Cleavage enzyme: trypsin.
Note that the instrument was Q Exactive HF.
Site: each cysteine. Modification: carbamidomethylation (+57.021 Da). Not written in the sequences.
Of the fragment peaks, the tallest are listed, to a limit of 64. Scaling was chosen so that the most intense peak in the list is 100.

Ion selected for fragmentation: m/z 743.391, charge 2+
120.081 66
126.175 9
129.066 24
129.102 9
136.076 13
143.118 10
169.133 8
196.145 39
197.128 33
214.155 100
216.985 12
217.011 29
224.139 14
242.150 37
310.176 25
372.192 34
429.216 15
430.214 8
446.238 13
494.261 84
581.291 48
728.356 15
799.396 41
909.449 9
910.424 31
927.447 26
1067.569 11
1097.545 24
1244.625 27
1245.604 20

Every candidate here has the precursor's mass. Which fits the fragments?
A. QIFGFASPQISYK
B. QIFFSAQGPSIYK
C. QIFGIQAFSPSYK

C, i.e. QIFGIQAFSPSYK.

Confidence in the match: 99%
Peak annotations: 214.155 [a_2], 494.261 [y_4], 120.081 [imm F], 581.291 [y_5], 799.396 [y_7], 242.150 [b_2], 372.192 [b_3-NH3], 910.424 [y_8-NH3], 1244.625 [y_11], 927.447 [y_8], 310.176 [y_2], 1097.545 [y_10], 429.216 [b_4-NH3], 728.356 [y_6], 224.139 [b_2-H2O], 446.238 [b_4], 136.076 [imm Y], 129.102 [y_1-H2O], 909.449 [y_8-H2O]